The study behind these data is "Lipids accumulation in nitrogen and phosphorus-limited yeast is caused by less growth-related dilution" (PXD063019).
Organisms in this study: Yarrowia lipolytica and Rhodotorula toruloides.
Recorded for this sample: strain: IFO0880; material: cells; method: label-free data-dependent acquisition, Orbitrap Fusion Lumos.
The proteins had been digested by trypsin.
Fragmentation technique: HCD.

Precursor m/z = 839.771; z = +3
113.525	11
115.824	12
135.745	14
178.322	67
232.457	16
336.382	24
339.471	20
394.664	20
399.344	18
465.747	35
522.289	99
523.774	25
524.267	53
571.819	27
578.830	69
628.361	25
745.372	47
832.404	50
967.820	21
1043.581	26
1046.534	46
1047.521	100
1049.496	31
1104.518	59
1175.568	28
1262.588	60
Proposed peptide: M[+15.9949]KHVAAYLLLVSAGNTSPSAEDVK
Confidence in the match: 90%
Modified residues: oxidation on M1; Formula: C110H181N29O36S; Monoisotopic mass: 2516.2945 Da; Matched intensity: 44%; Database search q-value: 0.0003; Observed mass: 2516.291 Da; Residues whose order the peaks leave open: M1-L8, S12-A13, G14-T16, P18-K24
Peak assignments: 745.372 is y7, 832.404 is y8, 1104.518 is y11, 1262.588 is y13, 465.747 is b8++, 522.289 is b9++, 578.830 is b10++, 628.361 is b11++